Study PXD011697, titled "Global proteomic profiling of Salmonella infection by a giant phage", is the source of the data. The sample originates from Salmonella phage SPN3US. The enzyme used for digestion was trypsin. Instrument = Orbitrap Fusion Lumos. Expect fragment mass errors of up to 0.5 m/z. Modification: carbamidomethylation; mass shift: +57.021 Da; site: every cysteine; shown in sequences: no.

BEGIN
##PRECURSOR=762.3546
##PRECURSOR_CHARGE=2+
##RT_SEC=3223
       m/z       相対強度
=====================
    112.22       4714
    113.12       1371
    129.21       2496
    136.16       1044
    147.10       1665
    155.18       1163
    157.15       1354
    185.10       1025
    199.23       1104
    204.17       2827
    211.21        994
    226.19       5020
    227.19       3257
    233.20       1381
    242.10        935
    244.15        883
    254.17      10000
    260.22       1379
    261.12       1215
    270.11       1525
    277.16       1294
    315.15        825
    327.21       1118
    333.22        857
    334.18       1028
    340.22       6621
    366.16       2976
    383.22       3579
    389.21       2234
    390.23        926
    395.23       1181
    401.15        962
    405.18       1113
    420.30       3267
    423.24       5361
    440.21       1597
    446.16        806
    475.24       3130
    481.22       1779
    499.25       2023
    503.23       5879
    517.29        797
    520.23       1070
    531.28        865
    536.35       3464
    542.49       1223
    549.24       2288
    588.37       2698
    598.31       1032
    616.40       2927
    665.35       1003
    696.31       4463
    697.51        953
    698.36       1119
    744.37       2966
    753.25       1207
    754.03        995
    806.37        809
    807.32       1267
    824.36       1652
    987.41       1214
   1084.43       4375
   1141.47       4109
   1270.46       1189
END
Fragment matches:
ion	m/z
y1 +K	147.10
y2 +G	204.17
y3 +E	333.22
y4 +S	420.30
y5 +E	549.24
y6 +F	696.31
y7 +Q	824.36
y8 +Y	987.41
y9 +P	1084.43
y10 +G	1141.47
y11 +E	1270.46
b2 +[Delta:H(2)C(2)]-IN	254.17
b3 +E	383.22
b4 +G	440.21
y3-H2O	315.15
y5-H2O	531.28
y7-H2O	806.37
y7-NH3	807.32
b3-NH3	366.16
b4-NH3	423.24
b5-NH3	520.23
a1	112.22
a2	226.19
parent-H2O^2	753.25
immonium Y	136.16
Peptide matches:
- [Delta:H(2)C(2)]-INEGPYQFESEGK	0.85
Theoretical neutral mass: 1522.6940 Da | Intensity explained: 50% | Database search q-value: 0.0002 | Order taken from the database: I1-N2